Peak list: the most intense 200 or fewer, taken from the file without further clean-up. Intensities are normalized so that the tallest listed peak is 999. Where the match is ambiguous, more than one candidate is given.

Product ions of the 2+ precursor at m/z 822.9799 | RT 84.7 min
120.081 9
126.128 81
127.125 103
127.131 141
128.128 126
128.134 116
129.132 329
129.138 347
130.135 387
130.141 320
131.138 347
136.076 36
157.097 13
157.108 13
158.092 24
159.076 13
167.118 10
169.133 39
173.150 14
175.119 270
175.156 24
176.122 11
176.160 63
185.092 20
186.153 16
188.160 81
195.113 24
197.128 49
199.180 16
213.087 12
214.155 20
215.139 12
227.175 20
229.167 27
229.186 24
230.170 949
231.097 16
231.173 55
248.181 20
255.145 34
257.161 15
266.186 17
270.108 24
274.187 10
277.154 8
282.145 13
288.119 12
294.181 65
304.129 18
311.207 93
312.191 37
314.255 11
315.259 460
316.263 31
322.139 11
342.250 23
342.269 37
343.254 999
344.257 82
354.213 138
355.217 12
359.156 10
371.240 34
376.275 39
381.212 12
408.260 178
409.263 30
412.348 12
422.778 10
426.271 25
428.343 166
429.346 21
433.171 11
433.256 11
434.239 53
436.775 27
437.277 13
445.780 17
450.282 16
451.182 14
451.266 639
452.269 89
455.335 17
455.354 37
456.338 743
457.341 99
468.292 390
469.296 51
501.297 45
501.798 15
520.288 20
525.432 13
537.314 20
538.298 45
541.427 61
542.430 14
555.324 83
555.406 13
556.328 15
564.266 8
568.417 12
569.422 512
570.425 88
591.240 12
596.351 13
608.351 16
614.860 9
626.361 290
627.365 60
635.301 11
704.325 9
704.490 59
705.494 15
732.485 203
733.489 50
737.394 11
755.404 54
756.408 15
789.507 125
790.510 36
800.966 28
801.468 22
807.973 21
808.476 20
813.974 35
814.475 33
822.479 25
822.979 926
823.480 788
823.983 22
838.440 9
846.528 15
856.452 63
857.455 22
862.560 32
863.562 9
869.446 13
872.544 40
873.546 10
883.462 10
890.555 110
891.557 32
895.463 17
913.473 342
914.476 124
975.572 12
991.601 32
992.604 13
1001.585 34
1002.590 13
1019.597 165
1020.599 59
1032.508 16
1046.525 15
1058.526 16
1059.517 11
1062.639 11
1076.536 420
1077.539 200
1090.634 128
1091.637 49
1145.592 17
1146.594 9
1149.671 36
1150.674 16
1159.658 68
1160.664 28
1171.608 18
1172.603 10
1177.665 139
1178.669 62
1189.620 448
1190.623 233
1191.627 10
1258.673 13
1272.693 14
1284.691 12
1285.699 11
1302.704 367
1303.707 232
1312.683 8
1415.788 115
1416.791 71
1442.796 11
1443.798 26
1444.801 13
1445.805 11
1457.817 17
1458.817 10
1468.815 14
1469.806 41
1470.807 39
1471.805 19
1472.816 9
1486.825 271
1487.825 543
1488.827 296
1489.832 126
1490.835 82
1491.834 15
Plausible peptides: {"(tmt)-LILYGTEASPPVR": "almost certain, 99%"}
Modified residues: a TMT 6/10/11-plex tag on the N-terminus
Elemental formula: C73[13C]4H126N17[15N]O21
Calculated mass: 1643.9449 Da
Mass error: +0.2 ppm
Matched intensity: 83%
Neutral mass: 1643.945 Da
What each peak is:
y1+: 175.119
y2+: 274.187
y3+: 371.240
y4+: 468.292
y5+: 555.324
y6+: 626.361
y7+: 755.404
y8+: 856.452
y9+: 913.473
y10+: 1076.536
y11+: 1189.620
y12+: 1302.704
b1+: 343.254
b2+: 456.338
b3+: 569.422
b4+: 732.485
b5+: 789.507
b6+: 890.555
b7+: 1019.597
b8+: 1090.634
b9+: 1177.665
y1-H2O+: 157.108
y1-NH3+: 158.092
y2-NH3+: 257.161
y3-NH3+: 354.213
y4-H2O+: 450.282
y4-NH3+: 451.266
y5-H2O+: 537.314
y5-NH3+: 538.298
y6-H2O+: 608.351
y7-H2O+: 737.394
y8-H2O+: 838.440
y9-H2O+: 895.463
y10-H2O+: 1058.526
y11-H2O+: 1171.608
y12-H2O+: 1284.691
b6-H2O+: 872.544
b7-H2O+: 1001.585
b9-H2O+: 1159.658
a1+: 315.259
a2+: 428.343
a3+: 541.427
a4+: 704.490
a6+: 862.560
a7+: 991.601
a8+: 1062.639
a9+: 1149.671
precursor-H2O++: 813.974
precursor++: 822.979
internal-SP-CO: 157.097
internal-GT: 159.076
internal-PP-CO: 167.118
internal-PV-CO: 169.133
internal-SP: 185.092
internal-PP: 195.113
internal-PV: 197.128
internal-IL-CO: 199.180
internal-TE-H2O: 213.087
internal-IL: 227.175
internal-TE: 231.097
internal-GTE-H2O: 270.108
internal-LY: 277.154
internal-SPP: 282.145
internal-GTE: 288.119
internal-PPV: 294.181
internal-YGT-H2O: 304.129
internal-YGT: 322.139
internal-GTEA: 359.156
internal-SPPV: 381.212
internal-YGTE: 451.182
Y immonium: 136.076
whole tag: 230.170
reporter: 126.128
reporter: 127.125
reporter: 127.131
reporter: 128.128
reporter: 128.134
reporter: 129.132
reporter: 129.138
reporter: 130.135
reporter: 130.141
reporter: 131.138
y1+ isotope: 176.122
whole tag isotope: 231.173
a1+ isotope: 316.263
b1+ isotope: 344.257
y3-NH3+ isotope: 355.217
a2+ isotope: 429.346
y4-NH3+ isotope: 452.269
b2+ isotope: 457.341
y4+ isotope: 469.296
a3+ isotope: 542.430
y5+ isotope: 556.328
b3+ isotope: 570.425
y6+ isotope: 627.365
a4+ isotope: 705.494
b4+ isotope: 733.489
y7+ isotope: 756.408
b5+ isotope: 790.510
precursor-H2O++ isotope: 814.475
precursor++ isotope: 823.480
precursor++ 2nd isotope: 823.983
y8+ isotope: 857.455
a6+ isotope: 863.562
b6-H2O+ isotope: 873.546
b6+ isotope: 891.557
y9+ isotope: 914.476
a7+ isotope: 992.604
b7-H2O+ isotope: 1002.590
b7+ isotope: 1020.599
y10+ isotope: 1077.539
b8+ isotope: 1091.637
a9+ isotope: 1150.674
b9-H2O+ isotope: 1160.664
y11-H2O+ isotope: 1172.603
b9+ isotope: 1178.669
y11+ isotope: 1190.623
y11+ 2nd isotope: 1191.627
y12-H2O+ isotope: 1285.699
y12+ isotope: 1303.707

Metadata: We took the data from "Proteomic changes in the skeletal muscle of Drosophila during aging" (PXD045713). In terms of species, the sample is from Drosophila melanogaster. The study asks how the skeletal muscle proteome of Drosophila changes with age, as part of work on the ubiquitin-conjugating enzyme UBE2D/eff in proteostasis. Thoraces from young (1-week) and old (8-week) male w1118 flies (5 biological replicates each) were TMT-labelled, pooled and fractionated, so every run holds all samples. Recorded for this sample: run type: fraction series; strain: w1118; material: thorax (skeletal muscle), male; mixed conditions: age 1 week and 8 weeks; fraction: 9. The digestion used trypsin. For these measurements the instrument was Orbitrap Fusion and fragmentation was done by HCD.